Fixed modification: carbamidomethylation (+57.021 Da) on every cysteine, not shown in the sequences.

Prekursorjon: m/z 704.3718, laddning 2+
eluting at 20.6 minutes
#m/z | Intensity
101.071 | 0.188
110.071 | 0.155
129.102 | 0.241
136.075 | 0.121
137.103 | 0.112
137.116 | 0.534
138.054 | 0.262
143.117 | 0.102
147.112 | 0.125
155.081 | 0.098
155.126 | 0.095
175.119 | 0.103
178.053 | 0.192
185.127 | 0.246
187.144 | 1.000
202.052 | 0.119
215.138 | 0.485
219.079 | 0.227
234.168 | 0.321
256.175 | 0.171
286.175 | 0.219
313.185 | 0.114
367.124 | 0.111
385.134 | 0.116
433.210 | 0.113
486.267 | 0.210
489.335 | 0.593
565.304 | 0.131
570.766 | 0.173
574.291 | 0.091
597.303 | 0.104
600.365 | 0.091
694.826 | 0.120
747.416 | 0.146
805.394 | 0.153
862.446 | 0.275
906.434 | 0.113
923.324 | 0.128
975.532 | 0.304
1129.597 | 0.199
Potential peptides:
* TLAM[+15.9949]LDEEPK[+8.0142]TK[+8.0142] (prob. 0.99)
Modified residues: oxidation on M4, a heavy SILAC label on K10 and a heavy SILAC label on K12 | Matched intensity: 63% | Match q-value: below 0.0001 | Organism: Homo sapiens
Annotated peaks: y1-H2O = 137.116 | y1 = 155.126 | int LA = 185.127 | a2 = 187.144 | b2 = 215.138 | int AM[+15.9949] = 219.079 | int PK[+8.0142] = 234.168 | y2 = 256.175 | b3 = 286.175 | b4 = 433.210 | y4 = 489.335 | y10-CH4SO 2+ = 565.304 | y10 2+ = 597.303 | y5-H2O = 600.365 | y6 = 747.416 | y7 = 862.446 | y8 = 975.532 | y10-CH4SO = 1129.597

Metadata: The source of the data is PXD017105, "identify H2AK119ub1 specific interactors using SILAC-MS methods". Source species: Homo sapiens. The study seeks nuclear proteins that bind specifically to nucleosomes carrying H2A lysine 119 monoubiquitination. Immobilised unmodified H2A or H2AK119ub1 mononucleosomes were incubated with SILAC light or heavy 293T nuclear extracts, and the pull-downs were combined and analysed in forward and label-swapped reverse experiments, each in duplicate. Digestion: trypsin. The instrument in this experiment was Q Exactive; ions were fragmented by HCD.